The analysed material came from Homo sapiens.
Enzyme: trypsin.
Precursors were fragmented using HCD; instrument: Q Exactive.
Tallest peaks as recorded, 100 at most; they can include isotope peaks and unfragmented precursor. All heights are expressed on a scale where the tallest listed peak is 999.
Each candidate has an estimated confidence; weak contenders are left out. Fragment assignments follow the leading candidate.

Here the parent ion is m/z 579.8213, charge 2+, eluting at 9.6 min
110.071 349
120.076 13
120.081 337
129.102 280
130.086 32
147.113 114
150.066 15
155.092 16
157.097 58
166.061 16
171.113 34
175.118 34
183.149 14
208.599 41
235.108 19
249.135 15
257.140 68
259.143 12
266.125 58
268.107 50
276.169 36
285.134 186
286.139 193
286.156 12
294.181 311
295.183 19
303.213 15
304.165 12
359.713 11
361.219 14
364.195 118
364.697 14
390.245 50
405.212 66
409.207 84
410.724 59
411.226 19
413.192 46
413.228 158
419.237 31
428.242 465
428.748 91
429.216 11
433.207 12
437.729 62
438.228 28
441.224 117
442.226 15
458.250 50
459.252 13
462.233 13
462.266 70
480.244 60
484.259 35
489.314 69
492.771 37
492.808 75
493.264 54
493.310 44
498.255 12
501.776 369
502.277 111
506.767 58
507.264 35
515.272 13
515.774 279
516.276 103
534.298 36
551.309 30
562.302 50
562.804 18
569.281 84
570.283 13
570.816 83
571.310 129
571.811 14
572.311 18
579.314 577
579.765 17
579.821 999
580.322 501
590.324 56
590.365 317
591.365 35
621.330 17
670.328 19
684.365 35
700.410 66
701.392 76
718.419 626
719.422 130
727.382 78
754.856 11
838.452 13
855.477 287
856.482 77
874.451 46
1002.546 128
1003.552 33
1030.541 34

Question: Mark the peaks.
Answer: 147.11 is y1; 303.21 is y2; 390.25 is y3; 489.31 is y4; 590.37 is y5; 718.42 is y6; 359.71 is y6(2+); 855.48 is y7; 428.24 is y7(2+); 1002.55 is y8; 501.78 is y8(2+); 551.31 is y9(2+); 157.10 is b2; 304.17 is b3; 441.22 is b4; 569.28 is b5; 670.33 is b6; 506.77 is b9(2+); 130.09 is y1-NH3; 700.41 is y6-H2O; 701.39 is y6-NH3; 838.45 is y7-NH3; 419.24 is y7-H2O(2+); 492.77 is y8-H2O(2+); 493.26 is y8-NH3(2+); 286.16 is b3-H2O; 498.26 is b9-NH3(2+); 129.10 is a2; 276.17 is a3; 413.23 is a4; 570.82 is p-H2O(2+); 571.31 is p-NH3(2+); 579.82 is p(2+); 257.14 is internal FH-CO; 266.13 is internal HQ; 285.13 is internal FH; 413.19 is internal FHQ; 110.07 is imm H; 120.08 is imm F; 428.75 is y7(2+) isotope; 442.23 is b4 isotope; 502.28 is y8(2+) isotope; 507.26 is b9(2+) isotope; 570.28 is b5 isotope; 571.81 is p-NH3(2+) isotope; 572.31 is p-NH3(2+) 2nd isotope; 580.32 is p(2+) isotope; 591.37 is y5 isotope; 719.42 is y6 isotope; 856.48 is y7 isotope; 1003.55 is y8 isotope

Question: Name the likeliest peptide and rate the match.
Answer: GVFHQTVSRK
Estimated confidence: 99%

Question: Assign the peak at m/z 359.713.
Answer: At m/z 359.713: y6(2+), corresponding to the last 6 residues (QTVSRK), charge 2+.

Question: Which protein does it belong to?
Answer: Collagen alpha-1(VI) chain (COL6A1, P12109), residues 1015 to 1024.

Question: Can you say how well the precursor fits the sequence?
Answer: Expected m/z 579.8225; deviation -2.2 ppm.